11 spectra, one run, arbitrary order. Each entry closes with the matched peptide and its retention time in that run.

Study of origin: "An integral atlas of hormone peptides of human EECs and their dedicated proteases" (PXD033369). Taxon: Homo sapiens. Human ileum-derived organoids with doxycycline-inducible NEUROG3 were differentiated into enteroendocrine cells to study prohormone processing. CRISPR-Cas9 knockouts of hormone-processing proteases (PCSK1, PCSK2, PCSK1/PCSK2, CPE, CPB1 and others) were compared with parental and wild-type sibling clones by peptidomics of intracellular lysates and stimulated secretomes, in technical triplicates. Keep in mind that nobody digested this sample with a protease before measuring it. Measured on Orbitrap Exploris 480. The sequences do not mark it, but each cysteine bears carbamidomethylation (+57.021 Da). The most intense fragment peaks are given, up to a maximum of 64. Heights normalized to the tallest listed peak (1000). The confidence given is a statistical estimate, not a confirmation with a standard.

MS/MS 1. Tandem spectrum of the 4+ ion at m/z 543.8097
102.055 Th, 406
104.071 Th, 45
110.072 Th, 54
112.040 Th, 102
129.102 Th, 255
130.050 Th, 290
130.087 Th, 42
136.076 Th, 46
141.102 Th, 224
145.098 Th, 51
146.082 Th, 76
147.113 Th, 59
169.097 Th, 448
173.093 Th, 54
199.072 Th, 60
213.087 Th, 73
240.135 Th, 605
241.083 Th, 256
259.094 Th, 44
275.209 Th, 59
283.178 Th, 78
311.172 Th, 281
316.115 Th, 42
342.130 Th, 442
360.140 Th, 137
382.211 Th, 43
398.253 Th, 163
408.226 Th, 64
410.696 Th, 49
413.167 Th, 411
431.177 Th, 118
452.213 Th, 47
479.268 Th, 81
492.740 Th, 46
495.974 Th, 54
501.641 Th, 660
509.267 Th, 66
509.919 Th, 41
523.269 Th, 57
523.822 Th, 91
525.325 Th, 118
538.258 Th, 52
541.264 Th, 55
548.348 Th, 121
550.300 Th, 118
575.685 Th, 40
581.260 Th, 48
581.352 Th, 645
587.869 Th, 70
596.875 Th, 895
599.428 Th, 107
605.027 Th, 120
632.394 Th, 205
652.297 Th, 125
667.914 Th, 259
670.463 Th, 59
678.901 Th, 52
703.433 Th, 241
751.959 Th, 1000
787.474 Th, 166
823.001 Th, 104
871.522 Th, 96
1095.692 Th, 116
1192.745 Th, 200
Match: [+42.0106]-SETAPAAPAAAPPAEKAPVKKK - 99%
Assignments: 147.11 -> y1, 275.21 -> y2, 599.43 -> y5, 670.46 -> y6, 1095.69 -> y10, 548.35 -> y10^2+, 1192.75 -> y11, 596.88 -> y11^2+, 398.25 -> y11^3+, 632.39 -> y12^2+, 667.91 -> y13^2+, 703.43 -> y14^2+, 751.96 -> y15^2+, 501.64 -> y15^3+, 787.47 -> y16^2+, 525.33 -> y16^3+, 823.00 -> y17^2+, 871.52 -> y18^2+, 581.35 -> y18^3+, 605.03 -> y19^3+, 130.05 -> b1, 259.09 -> b2, 360.14 -> b3, 431.18 -> b4, 129.10 -> y1-H2O, 130.09 -> y1-NH3, 587.87 -> y11-H2O^2+, 241.08 -> b2-H2O, 342.13 -> b3-H2O, 413.17 -> b4-H2O, 581.26 -> b6-H2O, 652.30 -> b7-H2O, 102.06 -> a1, 141.10 -> int(AP-CO), 145.10 -> int(TA-CO), 169.10 -> int(AP), 173.09 -> int(TA), 240.14 -> int(APA), 311.17 -> int(APAA), 408.23 -> int(PAAPA)
Elution time: 19.9 minutes

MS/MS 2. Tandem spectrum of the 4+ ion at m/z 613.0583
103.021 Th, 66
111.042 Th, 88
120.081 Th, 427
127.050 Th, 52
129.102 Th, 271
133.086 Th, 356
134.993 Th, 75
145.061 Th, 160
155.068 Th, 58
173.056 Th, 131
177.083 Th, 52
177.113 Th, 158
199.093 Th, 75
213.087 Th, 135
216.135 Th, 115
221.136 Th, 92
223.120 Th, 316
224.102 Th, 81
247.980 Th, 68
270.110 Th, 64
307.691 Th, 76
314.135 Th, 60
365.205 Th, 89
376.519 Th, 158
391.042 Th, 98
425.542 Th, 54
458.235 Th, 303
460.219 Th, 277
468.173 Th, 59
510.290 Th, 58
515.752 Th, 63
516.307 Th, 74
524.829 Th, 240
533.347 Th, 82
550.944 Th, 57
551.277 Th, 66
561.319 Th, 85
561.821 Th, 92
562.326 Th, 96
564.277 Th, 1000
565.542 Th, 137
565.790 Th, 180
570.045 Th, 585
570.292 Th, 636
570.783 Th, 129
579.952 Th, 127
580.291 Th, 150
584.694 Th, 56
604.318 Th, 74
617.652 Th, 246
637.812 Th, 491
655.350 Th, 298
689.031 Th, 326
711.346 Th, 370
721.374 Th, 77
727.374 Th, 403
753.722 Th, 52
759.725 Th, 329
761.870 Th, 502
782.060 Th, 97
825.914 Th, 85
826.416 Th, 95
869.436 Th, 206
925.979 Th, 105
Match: DGPDTLLSKTFFPDGEDRPVRS - 99%
Assignments: 307.69 -> y5^2+, 365.21 -> y6^2+, 458.24 -> y8^2+, 515.75 -> y9^2+, 564.28 -> y10^2+, 376.52 -> y10^3+, 637.81 -> y11^2+, 425.54 -> y11^3+, 711.35 -> y12^2+, 761.87 -> y13^2+, 825.91 -> y14^2+, 550.94 -> y14^3+, 869.44 -> y15^2+, 579.95 -> y15^3+, 925.98 -> y16^2+, 617.65 -> y16^3+, 655.35 -> y17^3+, 689.03 -> y18^3+, 727.37 -> y19^3+, 759.73 -> y20^3+, 570.05 -> y20^4+, 173.06 -> b2, 270.11 -> b3, 782.06 -> b21^3+, 468.17 -> b5-H2O, 145.06 -> a2, 213.09 -> int(PD), 216.14 -> int(SK), 314.14 -> int(PDT), 120.08 -> immonium F, 551.28 -> y14^3+ M+1, 570.29 -> y20^4+ M+1, 580.29 -> y15^3+ M+1, 826.42 -> y14^2+ M+1
Elution time: 73.9 minutes

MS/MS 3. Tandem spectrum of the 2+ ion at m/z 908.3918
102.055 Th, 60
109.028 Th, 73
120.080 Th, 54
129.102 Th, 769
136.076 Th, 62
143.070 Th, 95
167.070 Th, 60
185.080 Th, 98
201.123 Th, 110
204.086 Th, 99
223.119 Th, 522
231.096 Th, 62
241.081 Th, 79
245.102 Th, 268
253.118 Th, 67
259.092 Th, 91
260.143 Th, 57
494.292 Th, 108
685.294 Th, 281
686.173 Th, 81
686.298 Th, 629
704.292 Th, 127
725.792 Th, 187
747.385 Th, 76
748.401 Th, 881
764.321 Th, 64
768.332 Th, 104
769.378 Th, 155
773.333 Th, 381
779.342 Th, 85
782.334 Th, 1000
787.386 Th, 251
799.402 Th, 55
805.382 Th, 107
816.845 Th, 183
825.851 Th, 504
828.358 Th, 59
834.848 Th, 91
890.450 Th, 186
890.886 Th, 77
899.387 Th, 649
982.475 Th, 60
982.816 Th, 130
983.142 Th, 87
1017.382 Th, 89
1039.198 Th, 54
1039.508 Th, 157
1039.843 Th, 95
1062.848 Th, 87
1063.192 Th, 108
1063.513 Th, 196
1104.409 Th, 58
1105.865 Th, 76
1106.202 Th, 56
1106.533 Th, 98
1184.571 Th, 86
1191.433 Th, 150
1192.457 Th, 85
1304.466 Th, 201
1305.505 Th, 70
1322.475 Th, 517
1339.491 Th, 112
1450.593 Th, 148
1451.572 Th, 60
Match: EEEEDNRDSSMKLSF - 99%
Assignments: 253.12 -> y2, 494.29 -> y4, 799.40 -> y7, 1184.57 -> y10, 779.34 -> y13^2+, 259.09 -> b2, 1017.38 -> b8, 1104.41 -> b9, 1191.43 -> b10, 1322.48 -> b11, 1450.59 -> b12, 725.79 -> b12^2+, 782.33 -> b13^2+, 825.85 -> b14^2+, 241.08 -> b2-H2O, 1304.47 -> b11-H2O, 773.33 -> b13-H2O^2+, 816.85 -> b14-H2O^2+, 102.06 -> a1, 231.10 -> a2, 899.39 -> p-H2O^2+, 201.12 -> int(LS), 260.14 -> int(MK), 120.08 -> immonium F
Elution time: 49.8 minutes

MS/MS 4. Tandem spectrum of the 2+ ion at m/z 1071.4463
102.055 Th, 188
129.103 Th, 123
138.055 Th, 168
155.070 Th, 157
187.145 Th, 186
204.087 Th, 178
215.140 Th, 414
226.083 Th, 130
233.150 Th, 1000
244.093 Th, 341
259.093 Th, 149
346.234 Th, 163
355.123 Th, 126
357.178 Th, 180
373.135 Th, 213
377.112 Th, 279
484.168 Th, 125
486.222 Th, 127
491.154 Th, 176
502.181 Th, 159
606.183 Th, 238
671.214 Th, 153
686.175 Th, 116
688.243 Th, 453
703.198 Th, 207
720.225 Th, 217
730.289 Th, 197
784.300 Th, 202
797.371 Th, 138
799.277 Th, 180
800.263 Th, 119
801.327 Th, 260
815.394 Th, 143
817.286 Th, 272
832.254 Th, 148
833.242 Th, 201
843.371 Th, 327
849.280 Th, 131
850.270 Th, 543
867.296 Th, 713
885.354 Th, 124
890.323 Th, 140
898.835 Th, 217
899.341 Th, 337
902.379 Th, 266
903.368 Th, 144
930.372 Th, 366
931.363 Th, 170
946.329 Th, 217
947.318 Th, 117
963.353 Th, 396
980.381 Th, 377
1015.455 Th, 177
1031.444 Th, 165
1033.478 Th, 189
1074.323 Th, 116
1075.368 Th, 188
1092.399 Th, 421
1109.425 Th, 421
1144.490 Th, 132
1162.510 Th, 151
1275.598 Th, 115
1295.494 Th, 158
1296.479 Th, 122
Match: DNM[+15.9949]NDNFLEGEEENELTL - 99%
Assignments: 233.15 -> y2, 346.23 -> y3, 1033.48 -> y9, 1162.51 -> y10, 1275.60 -> y11, 377.11 -> b3, 491.15 -> b4, 606.18 -> b5, 720.23 -> b6, 867.30 -> b7, 980.38 -> b8, 1109.43 -> b9, 1295.49 -> b11, 215.14 -> y2-H2O, 1015.46 -> y9-H2O, 1144.49 -> y10-H2O, 703.20 -> b6-NH3, 849.28 -> b7-H2O, 850.27 -> b7-NH3, 963.35 -> b8-NH3, 1092.40 -> b9-NH3, 226.08 -> int(EN-H2O), 244.09 -> int(EN), 259.09 -> int(EE), 355.12 -> int(EEN-H2O), 357.18 -> int(NEL), 373.14 -> int(EEN), 486.22 -> int(ENEL), 502.18 -> int(EEEN), 102.06 -> immonium E
Elution time: 79.2 minutes

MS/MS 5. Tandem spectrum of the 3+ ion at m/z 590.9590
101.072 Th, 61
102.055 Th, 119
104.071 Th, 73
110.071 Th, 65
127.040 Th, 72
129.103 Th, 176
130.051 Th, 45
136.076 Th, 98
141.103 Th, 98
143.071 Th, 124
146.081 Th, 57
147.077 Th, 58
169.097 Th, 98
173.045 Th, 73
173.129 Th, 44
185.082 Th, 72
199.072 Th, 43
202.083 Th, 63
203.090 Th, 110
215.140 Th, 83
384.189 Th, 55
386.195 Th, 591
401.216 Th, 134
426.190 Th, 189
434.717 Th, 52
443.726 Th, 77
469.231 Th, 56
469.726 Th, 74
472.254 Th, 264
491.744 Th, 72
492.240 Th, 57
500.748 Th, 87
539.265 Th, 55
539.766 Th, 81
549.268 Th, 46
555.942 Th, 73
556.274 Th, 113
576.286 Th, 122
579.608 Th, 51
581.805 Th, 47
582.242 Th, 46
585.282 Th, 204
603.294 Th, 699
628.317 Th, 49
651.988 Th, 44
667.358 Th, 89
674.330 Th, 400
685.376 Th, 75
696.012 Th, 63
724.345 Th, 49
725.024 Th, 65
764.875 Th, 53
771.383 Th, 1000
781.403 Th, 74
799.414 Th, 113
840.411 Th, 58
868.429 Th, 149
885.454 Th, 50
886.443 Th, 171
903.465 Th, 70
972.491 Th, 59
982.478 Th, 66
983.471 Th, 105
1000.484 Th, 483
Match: ELQRSANSNPAMAPRE - 99%
Assignments: 401.22 -> y3, 472.25 -> y4, 603.29 -> y5, 674.33 -> y6, 771.38 -> y7, 386.20 -> y7^2+, 764.88 -> y14^2+, 685.38 -> b6, 799.41 -> b7, 886.44 -> b8, 443.73 -> b8^2+, 1000.48 -> b9, 500.75 -> b9^2+, 549.27 -> b10^2+, 130.05 -> y1-H2O, 384.19 -> y3-NH3, 667.36 -> b6-H2O, 781.40 -> b7-H2O, 868.43 -> b8-H2O, 434.72 -> b8-H2O^2+, 982.48 -> b9-H2O, 983.47 -> b9-NH3, 491.74 -> b9-H2O^2+, 492.24 -> b9-NH3^2+, 576.29 -> b11-NH3^2+, 102.06 -> a1, 215.14 -> a2, 972.49 -> a9, 585.28 -> p-NH3^3+, 141.10 -> int(PA-CO), 169.10 -> int(PA), 202.08 -> int(NS), 101.07 -> immonium Q
Elution time: 19.0 minutes

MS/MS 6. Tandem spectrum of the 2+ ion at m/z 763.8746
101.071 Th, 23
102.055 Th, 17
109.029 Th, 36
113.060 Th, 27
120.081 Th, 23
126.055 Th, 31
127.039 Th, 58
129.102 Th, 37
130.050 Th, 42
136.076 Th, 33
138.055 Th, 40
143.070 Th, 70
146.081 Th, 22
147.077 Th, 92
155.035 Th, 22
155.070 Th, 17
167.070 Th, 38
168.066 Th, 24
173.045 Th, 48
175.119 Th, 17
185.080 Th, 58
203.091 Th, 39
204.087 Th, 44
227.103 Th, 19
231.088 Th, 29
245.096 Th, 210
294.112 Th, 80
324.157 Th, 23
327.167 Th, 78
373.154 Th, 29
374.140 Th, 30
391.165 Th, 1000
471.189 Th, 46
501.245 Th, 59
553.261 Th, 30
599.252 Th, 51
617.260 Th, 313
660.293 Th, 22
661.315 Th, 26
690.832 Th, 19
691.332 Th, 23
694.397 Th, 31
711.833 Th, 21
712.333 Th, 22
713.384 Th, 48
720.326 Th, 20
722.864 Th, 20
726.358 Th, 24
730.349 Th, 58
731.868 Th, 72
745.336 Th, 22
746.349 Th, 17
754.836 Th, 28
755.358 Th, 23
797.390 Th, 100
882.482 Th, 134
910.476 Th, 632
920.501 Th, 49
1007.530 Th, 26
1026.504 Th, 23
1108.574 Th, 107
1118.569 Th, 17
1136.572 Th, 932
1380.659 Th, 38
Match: TDGARPQALPEPM[+15.9949]Q - 99%
Assignments: 147.08 -> y1, 294.11 -> y2, 391.17 -> y3, 617.26 -> y5, 730.35 -> y6, 501.25 -> b5, 726.36 -> b7, 797.39 -> b8, 910.48 -> b9, 1007.53 -> b10, 1136.57 -> b11, 1380.66 -> b13, 690.83 -> b13^2+, 130.05 -> y1-NH3, 327.17 -> y3-CH4SO, 373.15 -> y3-H2O, 374.14 -> y3-NH3, 553.26 -> y5-CH4SO, 599.25 -> y5-H2O, 712.33 -> y6-H2O, 1118.57 -> b11-H2O, 882.48 -> a9, 1108.57 -> a11, 731.87 -> p-CH4SO^2+, 755.36 -> p-NH3^2+, 227.10 -> int(PE), 245.10 -> int(PM[+15.9949]), 324.16 -> int(PEP), 471.19 -> int(PEPM[+15.9949]), 101.07 -> immonium Q, 102.06 -> immonium E, 691.33 -> b13^2+ M+1
Elution time: 27.5 minutes

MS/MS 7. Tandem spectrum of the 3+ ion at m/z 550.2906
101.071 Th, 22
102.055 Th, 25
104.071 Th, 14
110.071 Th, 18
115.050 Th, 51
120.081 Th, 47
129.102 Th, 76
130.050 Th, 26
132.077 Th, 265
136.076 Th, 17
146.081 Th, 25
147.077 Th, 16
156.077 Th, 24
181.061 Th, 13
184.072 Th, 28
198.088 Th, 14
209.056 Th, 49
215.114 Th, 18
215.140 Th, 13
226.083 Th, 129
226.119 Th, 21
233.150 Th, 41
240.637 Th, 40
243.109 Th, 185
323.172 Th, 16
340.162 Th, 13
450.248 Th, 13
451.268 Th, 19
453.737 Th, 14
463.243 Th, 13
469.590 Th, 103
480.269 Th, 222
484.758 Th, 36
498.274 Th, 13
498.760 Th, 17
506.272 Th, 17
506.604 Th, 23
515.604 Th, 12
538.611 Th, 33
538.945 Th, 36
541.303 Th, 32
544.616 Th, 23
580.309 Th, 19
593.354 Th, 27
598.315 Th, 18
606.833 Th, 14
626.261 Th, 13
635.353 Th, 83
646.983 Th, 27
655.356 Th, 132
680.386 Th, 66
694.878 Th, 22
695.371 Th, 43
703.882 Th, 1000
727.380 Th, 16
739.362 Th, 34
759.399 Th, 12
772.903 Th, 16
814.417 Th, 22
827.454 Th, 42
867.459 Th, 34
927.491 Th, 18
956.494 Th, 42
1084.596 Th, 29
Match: NQPPQKEFSIPRAH - 99%
Assignments: 156.08 -> y1, 480.27 -> y4, 240.64 -> y4^2+, 593.35 -> y5, 680.39 -> y6, 827.45 -> y7, 956.49 -> y8, 1084.60 -> y9, 606.83 -> y10^2+, 655.36 -> y11^2+, 703.88 -> y12^2+, 469.59 -> y12^3+, 243.11 -> b2, 340.16 -> b3, 463.24 -> y4-NH3, 598.32 -> y10-NH3^2+, 694.88 -> y12-H2O^2+, 695.37 -> y12-NH3^2+, 759.40 -> y13-NH3^2+, 226.08 -> b2-NH3, 215.11 -> a2, 544.62 -> p-NH3^3+, 226.12 -> int(QP), 323.17 -> int(QPP), 451.27 -> int(PPQK), 580.31 -> int(PPQKE), 727.38 -> int(PPQKEF), 101.07 -> immonium Q, 102.06 -> immonium E, 110.07 -> immonium H, 120.08 -> immonium F
Elution time: 30.4 minutes

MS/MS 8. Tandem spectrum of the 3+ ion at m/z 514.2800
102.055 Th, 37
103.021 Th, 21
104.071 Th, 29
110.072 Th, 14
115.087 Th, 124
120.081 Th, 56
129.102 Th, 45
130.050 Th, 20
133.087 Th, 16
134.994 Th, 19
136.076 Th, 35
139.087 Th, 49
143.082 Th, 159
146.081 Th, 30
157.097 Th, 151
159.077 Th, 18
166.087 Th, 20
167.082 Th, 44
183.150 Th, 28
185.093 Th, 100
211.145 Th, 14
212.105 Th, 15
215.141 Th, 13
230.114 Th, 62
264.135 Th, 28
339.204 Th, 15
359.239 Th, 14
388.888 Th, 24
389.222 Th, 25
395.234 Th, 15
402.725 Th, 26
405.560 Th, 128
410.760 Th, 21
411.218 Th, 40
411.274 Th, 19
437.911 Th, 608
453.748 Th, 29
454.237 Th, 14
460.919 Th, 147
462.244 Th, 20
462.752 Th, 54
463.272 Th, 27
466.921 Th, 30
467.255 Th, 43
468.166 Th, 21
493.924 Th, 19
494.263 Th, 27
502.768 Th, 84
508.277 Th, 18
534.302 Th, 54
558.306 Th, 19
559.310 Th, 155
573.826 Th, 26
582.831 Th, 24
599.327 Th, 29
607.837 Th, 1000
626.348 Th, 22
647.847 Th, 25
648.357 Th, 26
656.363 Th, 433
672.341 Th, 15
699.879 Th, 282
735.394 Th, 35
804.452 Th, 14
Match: AASPPLAETGAPRRF - 99%
Assignments: 166.09 -> y1, 804.45 -> y7, 402.73 -> y7^2+, 502.77 -> y9^2+, 559.31 -> y10^2+, 607.84 -> y11^2+, 656.36 -> y12^2+, 437.91 -> y12^3+, 699.88 -> y13^2+, 466.92 -> y13^3+, 735.39 -> y14^2+, 143.08 -> b2, 230.11 -> b3, 599.33 -> y11-NH3^2+, 647.85 -> y12-NH3^2+, 212.11 -> b3-H2O, 115.09 -> a2, 508.28 -> p-H2O^3+, 157.10 -> int(SP-CO), 159.08 -> int(AS), 167.08 -> int(SP-H2O), 183.15 -> int(PL-CO), 185.09 -> int(SP), 211.15 -> int(PL), 102.06 -> immonium E, 120.08 -> immonium F, 467.26 -> y13^3+ M+1
Elution time: 38.6 minutes

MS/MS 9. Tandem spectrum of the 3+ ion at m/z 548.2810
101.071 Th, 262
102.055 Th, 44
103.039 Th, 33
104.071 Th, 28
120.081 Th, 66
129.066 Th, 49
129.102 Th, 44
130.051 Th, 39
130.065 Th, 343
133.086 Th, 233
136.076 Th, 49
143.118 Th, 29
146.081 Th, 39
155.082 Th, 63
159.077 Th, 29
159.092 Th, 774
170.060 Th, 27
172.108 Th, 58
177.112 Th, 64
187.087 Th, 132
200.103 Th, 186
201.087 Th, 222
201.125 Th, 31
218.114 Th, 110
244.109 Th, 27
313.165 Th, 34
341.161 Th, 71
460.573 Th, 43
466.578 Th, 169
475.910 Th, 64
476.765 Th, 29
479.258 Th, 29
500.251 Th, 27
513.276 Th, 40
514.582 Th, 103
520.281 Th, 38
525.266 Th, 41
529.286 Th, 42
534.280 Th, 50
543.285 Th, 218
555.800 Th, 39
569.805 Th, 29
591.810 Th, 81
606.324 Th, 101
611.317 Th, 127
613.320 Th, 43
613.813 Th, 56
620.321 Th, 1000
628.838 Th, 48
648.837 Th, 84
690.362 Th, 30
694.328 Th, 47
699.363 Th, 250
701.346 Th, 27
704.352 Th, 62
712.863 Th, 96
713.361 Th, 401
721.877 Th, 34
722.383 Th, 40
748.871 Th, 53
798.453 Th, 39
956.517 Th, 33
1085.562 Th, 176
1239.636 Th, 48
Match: VDREKGLSAEPGWQA - 99%
Assignments: 218.11 -> y2, 500.25 -> b4, 798.45 -> b7, 956.52 -> b9, 1085.56 -> b10, 543.29 -> b10^2+, 591.81 -> b11^2+, 1239.64 -> b12, 620.32 -> b12^2+, 713.36 -> b13^2+, 200.10 -> y2-H2O, 201.09 -> y2-NH3, 611.32 -> b5-NH3, 534.28 -> b10-H2O^2+, 704.35 -> b13-H2O^2+, 155.08 -> int(PG), 159.08 -> int(SA), 201.13 -> int(LS), 244.11 -> int(GW), 341.16 -> int(PGW), 101.07 -> immonium Q, 102.06 -> immonium E, 159.09 -> immonium W
Elution time: 37.3 minutes

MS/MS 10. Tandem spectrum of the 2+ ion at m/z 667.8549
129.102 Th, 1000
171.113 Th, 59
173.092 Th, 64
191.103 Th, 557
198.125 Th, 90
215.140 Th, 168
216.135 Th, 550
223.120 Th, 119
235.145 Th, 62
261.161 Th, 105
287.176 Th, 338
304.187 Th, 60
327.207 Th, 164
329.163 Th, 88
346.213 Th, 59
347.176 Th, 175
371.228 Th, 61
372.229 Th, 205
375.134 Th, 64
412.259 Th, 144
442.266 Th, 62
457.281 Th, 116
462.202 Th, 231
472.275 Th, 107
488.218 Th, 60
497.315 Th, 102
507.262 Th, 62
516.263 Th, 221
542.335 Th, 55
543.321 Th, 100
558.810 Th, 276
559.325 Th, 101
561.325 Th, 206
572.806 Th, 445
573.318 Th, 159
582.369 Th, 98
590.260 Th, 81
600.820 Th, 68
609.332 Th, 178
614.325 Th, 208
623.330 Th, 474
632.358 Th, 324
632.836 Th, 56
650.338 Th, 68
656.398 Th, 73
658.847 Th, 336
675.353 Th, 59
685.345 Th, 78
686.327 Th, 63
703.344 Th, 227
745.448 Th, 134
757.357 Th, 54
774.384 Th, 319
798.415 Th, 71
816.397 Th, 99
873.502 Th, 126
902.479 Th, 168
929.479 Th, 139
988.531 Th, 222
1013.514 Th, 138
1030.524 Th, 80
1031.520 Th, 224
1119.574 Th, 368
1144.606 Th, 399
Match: SKMDQLAKELTA - 99%
Assignments: 191.10 -> y2, 304.19 -> y3, 561.33 -> y5, 632.36 -> y6, 745.45 -> y7, 873.50 -> y8, 988.53 -> y9, 1119.57 -> y10, 216.14 -> b2, 347.18 -> b3, 462.20 -> b4, 590.26 -> b5, 703.34 -> b6, 774.38 -> b7, 902.48 -> b8, 1031.52 -> b9, 516.26 -> b9^2+, 1144.61 -> b10, 572.81 -> b10^2+, 623.33 -> b11^2+, 173.09 -> y2-H2O, 198.13 -> b2-H2O, 329.16 -> b3-H2O, 757.36 -> b7-NH3, 1013.51 -> b9-H2O, 507.26 -> b9-H2O^2+, 614.33 -> b11-H2O^2+, 675.35 -> a6, 658.85 -> p-H2O^2+, 215.14 -> int(LT), 371.23 -> int(KEL), 375.13 -> int(MDQ), 442.27 -> int(LAKE), 472.28 -> int(KELT), 488.22 -> int(MDQL)
Elution time: 54.9 minutes

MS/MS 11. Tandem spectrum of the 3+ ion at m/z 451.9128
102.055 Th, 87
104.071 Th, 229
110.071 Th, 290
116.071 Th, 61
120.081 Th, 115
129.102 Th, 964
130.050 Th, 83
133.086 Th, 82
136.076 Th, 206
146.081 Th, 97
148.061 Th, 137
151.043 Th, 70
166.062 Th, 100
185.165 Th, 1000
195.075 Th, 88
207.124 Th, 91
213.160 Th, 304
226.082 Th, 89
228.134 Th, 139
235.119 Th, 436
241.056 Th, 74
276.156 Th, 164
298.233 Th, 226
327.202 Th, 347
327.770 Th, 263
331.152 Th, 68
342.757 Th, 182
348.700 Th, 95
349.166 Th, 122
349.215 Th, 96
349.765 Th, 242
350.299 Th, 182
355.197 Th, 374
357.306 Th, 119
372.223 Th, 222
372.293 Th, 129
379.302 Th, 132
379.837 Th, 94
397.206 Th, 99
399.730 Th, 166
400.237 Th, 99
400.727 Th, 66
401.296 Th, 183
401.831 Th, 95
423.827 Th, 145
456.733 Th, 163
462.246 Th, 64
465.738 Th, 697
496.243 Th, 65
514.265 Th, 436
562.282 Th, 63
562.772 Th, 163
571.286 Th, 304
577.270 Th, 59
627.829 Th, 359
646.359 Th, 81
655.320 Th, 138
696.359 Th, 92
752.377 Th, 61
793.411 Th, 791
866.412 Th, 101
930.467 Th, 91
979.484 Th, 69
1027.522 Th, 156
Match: VLNPHPSLGYKE - 99%
Assignments: 148.06 -> y1, 276.16 -> y2, 496.24 -> y4, 696.36 -> y6, 793.41 -> y7, 397.21 -> y7^2+, 930.47 -> y8, 465.74 -> y8^2+, 1027.52 -> y9, 514.27 -> y9^2+, 571.29 -> y10^2+, 627.83 -> y11^2+, 213.16 -> b2, 327.20 -> b3, 130.05 -> y1-H2O, 456.73 -> y8-H2O^2+, 562.28 -> y10-H2O^2+, 562.77 -> y10-NH3^2+, 185.17 -> a2, 207.12 -> int(PH-CO), 228.13 -> int(LN), 235.12 -> int(PH), 355.20 -> int(PSLG), 462.25 -> int(LNPH), 646.36 -> int(PSLGYK), 102.06 -> immonium E, 110.07 -> immonium H, 136.08 -> immonium Y
Elution time: 32.7 minutes